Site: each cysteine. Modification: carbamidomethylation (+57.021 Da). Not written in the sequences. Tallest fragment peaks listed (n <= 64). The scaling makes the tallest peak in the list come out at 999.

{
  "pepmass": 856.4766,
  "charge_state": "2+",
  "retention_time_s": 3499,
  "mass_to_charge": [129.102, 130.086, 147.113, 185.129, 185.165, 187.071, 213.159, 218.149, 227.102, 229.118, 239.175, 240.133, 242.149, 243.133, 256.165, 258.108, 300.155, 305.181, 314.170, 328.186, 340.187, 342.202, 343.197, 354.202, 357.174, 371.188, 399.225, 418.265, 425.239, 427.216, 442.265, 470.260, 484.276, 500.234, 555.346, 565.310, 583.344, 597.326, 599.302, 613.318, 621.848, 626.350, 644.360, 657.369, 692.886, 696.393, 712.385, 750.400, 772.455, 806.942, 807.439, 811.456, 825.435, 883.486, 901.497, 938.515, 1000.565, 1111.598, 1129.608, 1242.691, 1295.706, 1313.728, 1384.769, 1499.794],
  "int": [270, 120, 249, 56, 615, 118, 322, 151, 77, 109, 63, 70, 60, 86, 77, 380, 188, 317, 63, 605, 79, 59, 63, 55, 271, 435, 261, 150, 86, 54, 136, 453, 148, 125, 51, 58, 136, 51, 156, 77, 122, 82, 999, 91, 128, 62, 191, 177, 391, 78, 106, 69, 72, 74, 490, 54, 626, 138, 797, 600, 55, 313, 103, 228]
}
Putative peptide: VLDAALEVEKPEISAK
How sure: near certain
Mods: none
Molecular formula: C76H130N18O26
Error: -1.0 ppm
Share of listed intensity explained: 85%
Bonds covered: 14 of 15
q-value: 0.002
Specificity: one end was not made by the enzyme
Stretches of unproven order: P11-E12
Assignments:
| m/z | ion |
|---|---|
| 129.102 | y1-H2O |
| 130.086 | y1-NH3 |
| 147.113 | y1 |
| 185.129 | int AL |
| 185.165 | a2 |
| 187.071 | int DA |
| 213.159 | b2 |
| 218.149 | y2 |
| 227.102 | int PE |
| 229.118 | int LD |
| 243.133 | int LE |
| 256.165 | int AAL |
| 258.108 | int DAA |
| 300.155 | int LDA |
| 305.181 | y3 |
| 314.170 | int ALE |
| 328.186 | b3 |
| 340.187 | int PEI |
| 342.202 | int LEV |
| 399.225 | b4 |
| 418.265 | y4 |
| 427.216 | int PEIS |
| 442.265 | a5 |
| 470.260 | b5 |
| 555.346 | a6 |
| 565.310 | y10++ |
| 583.344 | b6 |
| 621.848 | y11++ |
| 626.350 | y6-H2O |
| 644.360 | y6 |
| 657.369 | y12++ |
| 692.886 | y13++ |
| 712.385 | b7 |
| 750.400 | y14++ |
| 772.455 | y7 |
| 806.942 | y15++ |
| 807.439 | y15++ 13C |
| 811.456 | b8 |
| 883.486 | y8-H2O |
| 901.497 | y8 |
| 1000.565 | y9 |
| 1111.598 | y10-H2O |
| 1129.608 | y10 |
| 1242.691 | y11 |
| 1313.728 | y12 |
| 1384.769 | y13 |
| 1499.794 | y14 |

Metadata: Experimental condition: organism: Metallosphaera javensis and Candidatus Micrarchaeota ARM-1; material: whole cells; treatment: co-culture with symbiont ARM-1. The peptides come from proteins digested with trypsin. Fragmentation: HCD; instrument: Orbitrap Exploris 480.